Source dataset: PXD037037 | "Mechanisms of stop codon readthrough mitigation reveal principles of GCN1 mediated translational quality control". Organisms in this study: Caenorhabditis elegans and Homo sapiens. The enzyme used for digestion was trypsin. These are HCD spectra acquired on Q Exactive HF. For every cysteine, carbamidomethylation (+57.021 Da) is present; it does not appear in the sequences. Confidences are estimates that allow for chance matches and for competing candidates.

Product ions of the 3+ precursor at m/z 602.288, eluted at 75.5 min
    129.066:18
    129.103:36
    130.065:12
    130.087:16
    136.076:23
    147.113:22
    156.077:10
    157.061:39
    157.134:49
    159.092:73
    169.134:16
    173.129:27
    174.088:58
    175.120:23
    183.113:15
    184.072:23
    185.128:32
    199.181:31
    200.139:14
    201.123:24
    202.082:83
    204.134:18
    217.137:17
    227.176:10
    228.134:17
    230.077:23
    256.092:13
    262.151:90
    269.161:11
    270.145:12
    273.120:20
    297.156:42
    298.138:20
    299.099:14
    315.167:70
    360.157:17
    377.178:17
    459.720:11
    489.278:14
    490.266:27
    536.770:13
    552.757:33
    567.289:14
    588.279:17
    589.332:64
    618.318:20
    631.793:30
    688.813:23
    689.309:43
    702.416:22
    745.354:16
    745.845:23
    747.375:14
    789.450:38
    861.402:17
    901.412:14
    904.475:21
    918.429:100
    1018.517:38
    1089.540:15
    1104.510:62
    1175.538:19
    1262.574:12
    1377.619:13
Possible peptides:
1. NSLIN(+0.98)SAWGNEEREGK [0.98]
Formula: C75H117N23O29 | Intensity explained: 56% | Bonds covered: 13 of 15 | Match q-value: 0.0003 | Protein match: 32 kDa GBP (lec-2, Q20684) | Residues: 1172-1187 | Species: Caenorhabditis elegans | Measured neutral mass: 1803.842 Da
Fragment matches:
    129.066:18 "none"
    129.103:36 "y1-H2O"
    130.065:12 "none"
    130.087:16 "y1-NH3"
    136.076:23 "none"
    147.113:22 "y1"
    156.077:10 "none"
    157.061:39 "none"
    157.134:49 "none"
    159.092:73 "W immonium"
    169.134:16 "none"
    173.129:27 "int(SL-CO)"
    174.088:58 "a2"
    175.120:23 "none"
    183.113:15 "int(SL-H2O)"
    184.072:23 "b2-H2O"
    185.128:32 "none"
    199.181:31 "int(LI-CO)"
    200.139:14 "none"
    201.123:24 "int(SL)"
    202.082:83 "b2"
    204.134:18 "y2"
    217.137:17 "none"
    227.176:10 "int(LI)"
    228.134:17 "none"
    230.077:23 "none"
    256.092:13 "none"
    262.151:90 "none"
    269.161:11 "none"
    270.145:12 "none"
    273.120:20 "none"
    297.156:42 "b3-H2O"
    298.138:20 "b3-NH3"
    299.099:14 "none"
    315.167:70 "b3"
    360.157:17 "none"
    377.178:17 "none"
    459.720:11 "y8²⁺"
    489.278:14 "y4"
    490.266:27 "none"
    536.770:13 "none"
    552.757:33 "y9²⁺"
    567.289:14 "none"
    588.279:17 "y10²⁺"
    589.332:64 "none"
    618.318:20 "y5"
    631.793:30 "y11²⁺"
    688.813:23 "none"
    689.309:43 "y12²⁺"
    702.416:22 "none"
    745.354:16 "none"
    745.845:23 "y13²⁺"
    747.375:14 "y6"
    789.450:38 "none"
    861.402:17 "y7"
    901.412:14 "y8-NH3"
    904.475:21 "none"
    918.429:100 "y8"
    1018.517:38 "none"
    1089.540:15 "none"
    1104.510:62 "y9"
    1175.538:19 "y10"
    1262.574:12 "y11"
    1377.619:13 "y12"